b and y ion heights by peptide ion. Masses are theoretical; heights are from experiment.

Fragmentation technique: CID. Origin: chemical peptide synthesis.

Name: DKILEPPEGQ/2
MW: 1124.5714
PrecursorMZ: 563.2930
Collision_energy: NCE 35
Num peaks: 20
204.098 1 y2
244.129 2 b2
300.174 1 b5²⁺
333.140 1 y3
357.213 3 b3
397.226 1 b7²⁺
430.193 1 y4
470.297 7 b4
490.258 1 b9²⁺
505.779 1 y9²⁺
527.246 100 y5
599.340 97 b5
656.289 6 y6
696.393 1 b6
769.373 1 y7
793.445 1 b7
882.457 2 y8
922.488 4 b8
979.509 1 b9
1010.552 1 y9

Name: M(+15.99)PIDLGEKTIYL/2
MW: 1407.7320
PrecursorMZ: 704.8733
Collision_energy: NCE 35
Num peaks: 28
245.095 10 b2
295.165 77 y2
358.180 22 b3
408.249 2 y3
450.728 3 b8²⁺
468.774 2 y8²⁺
473.206 19 b4
501.252 10 b9²⁺
509.297 3 y4
526.287 6 y9²⁺
557.794 23 b10²⁺
582.829 15 y10²⁺
586.291 28 b5
631.356 6 y11²⁺
637.392 15 y5
639.326 62 b11²⁺
643.312 8 b6
766.435 9 y6
772.355 37 b7
823.456 37 y7
900.450 13 b8
936.540 19 y8
1001.497 13 b9
1051.567 39 y9
1114.581 100 b10
1164.651 12 y10
1261.704 3 y11
1277.645 5 b11

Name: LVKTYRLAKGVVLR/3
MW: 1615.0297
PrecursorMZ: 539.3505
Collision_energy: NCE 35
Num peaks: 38
171.131 1 b3²⁺
175.119 3 y1
194.139 1 y3²⁺
213.160 4 b2
272.184 1 y5²⁺
288.203 1 y2
303.186 1 b5²⁺
336.232 2 y6²⁺
341.255 2 b3
371.750 2 y7²⁺
381.237 2 b6²⁺
387.271 4 y3
428.292 1 y8²⁺
442.302 4 b4
473.298 4 b8²⁺
486.340 5 y4
506.343 6 y9²⁺
543.361 8 y5
565.856 3 b10²⁺
587.875 16 y10²⁺
605.366 1 b5
615.390 3 b11²⁺
638.398 61 y11²⁺
664.924 2 b12²⁺
671.456 8 y6
702.446 100 y12²⁺
721.466 4 b13²⁺
742.493 1 y7
751.980 11 y13²⁺
761.467 1 b6
855.577 2 y8
874.551 1 b7
945.588 3 b8
1011.679 1 y9
1073.683 1 b9
1130.704 1 b10
1229.773 1 b11
1328.841 1 b12

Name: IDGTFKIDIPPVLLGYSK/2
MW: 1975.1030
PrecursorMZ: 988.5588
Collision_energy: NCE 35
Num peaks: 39
286.140 1 b3
387.187 1 b4
397.208 1 y3
454.230 8 y4
487.289 1 y9²⁺
502.277 1 b9²⁺
534.256 4 b5
567.314 7 y5
599.329 1 b11²⁺
601.345 1 y11²⁺
662.351 11 b6
680.398 10 y6
705.406 2 b13²⁺
721.935 3 y13²⁺
775.435 33 b7
779.466 3 y7
790.458 3 b15²⁺
795.469 5 y14²⁺
874.503 56 y16²⁺
876.519 8 y8
890.462 27 b8
915.506 3 b17²⁺
932.017 4 y17²⁺
973.572 100 y9
1003.546 35 b9
1086.656 25 y10
1100.599 2 b10
1197.651 1 b11
1201.683 39 y11
1296.720 5 b12
1314.767 31 y12
1409.804 3 b13
1442.862 6 y13
1522.888 6 b14
1579.909 1 b15
1589.930 1 y14
1690.978 1 y15
1742.973 2 b16
1830.005 1 b17

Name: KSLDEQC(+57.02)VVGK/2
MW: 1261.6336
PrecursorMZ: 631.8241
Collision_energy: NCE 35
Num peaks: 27
204.134 32 y2
216.134 4 b2
281.655 1 y5²⁺
303.203 34 y3
329.218 4 b3
351.177 1 b6²⁺
402.271 8 y4
410.205 1 y7²⁺
431.192 3 b7²⁺
444.245 34 b4
467.719 2 y8²⁺
480.726 5 b8²⁺
524.261 1 y9²⁺
558.771 3 b10²⁺
562.302 19 y5
567.777 7 y10²⁺
573.288 11 b5
690.360 23 y6
701.346 7 b6
819.403 75 y7
861.377 11 b7
934.430 38 y8
960.445 38 b8
1047.514 37 y9
1059.514 86 b9
1116.535 27 b10
1134.546 100 y10

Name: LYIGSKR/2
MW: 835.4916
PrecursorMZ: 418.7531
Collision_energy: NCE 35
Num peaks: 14
175.119 18 y1
224.137 2 y4²⁺
277.155 47 b2
280.679 26 y5²⁺
303.214 3 y2
362.211 27 y6²⁺
390.239 21 b3
390.246 21 y3
447.260 51 b4
447.267 51 y4
534.292 1 b5
560.352 100 y5
662.387 1 b6
723.415 6 y6